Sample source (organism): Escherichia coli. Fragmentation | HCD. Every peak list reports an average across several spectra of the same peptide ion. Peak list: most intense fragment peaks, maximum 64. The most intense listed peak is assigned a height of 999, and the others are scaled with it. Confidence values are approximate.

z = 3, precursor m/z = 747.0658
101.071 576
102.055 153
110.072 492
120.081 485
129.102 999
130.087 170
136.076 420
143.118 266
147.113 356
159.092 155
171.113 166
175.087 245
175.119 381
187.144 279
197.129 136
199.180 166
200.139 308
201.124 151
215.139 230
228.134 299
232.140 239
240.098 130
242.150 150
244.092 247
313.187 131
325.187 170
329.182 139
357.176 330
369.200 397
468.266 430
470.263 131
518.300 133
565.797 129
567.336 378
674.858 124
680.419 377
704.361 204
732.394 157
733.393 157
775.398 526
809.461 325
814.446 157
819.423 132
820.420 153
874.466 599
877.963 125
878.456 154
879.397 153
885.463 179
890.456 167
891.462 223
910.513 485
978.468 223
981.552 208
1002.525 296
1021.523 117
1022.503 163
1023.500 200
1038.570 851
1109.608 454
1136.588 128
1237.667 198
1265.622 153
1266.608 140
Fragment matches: 101.07 [imm. Q] | 102.06 [imm. E] | 110.07 [imm. H] | 120.08 [imm. F] | 143.12 [internal-AV-CO] | 171.11 [internal-AV] | 175.12 [y_1] | 200.14 [internal-VQ-CO] | 228.13 [internal-VQ] | 232.14 [y_2] | 357.18 [internal-ADAV] | 369.20 [y_3] | 468.27 [y_4] | 518.30 [b_4] | 565.80 [b_10++] | 567.34 [y_5] | 674.86 [y_13-NH3++] | 680.42 [y_6] | 704.36 [b_6] | 775.40 [b_7] | 809.46 [y_7] | 874.47 [b_8] | 910.51 [y_8] | 981.55 [y_9] | 1002.53 [b_9] | 1038.57 [y_10] | 1109.61 [y_11] | 1237.67 [y_12]
Best candidate: KFEIADAVQQAGATELVVHGR (99%)
Mods: none
Elemental formula: C98H159N29O31
Calculated monoisotopic mass: 2238.1757 Da
Explained intensity: 57%
Cleavages seen: 16 of 20
Protein match: tRNA-dihydrouridine(16) synthase (dusC, P33371)
Order taken from the database: K1-I4, A5-D6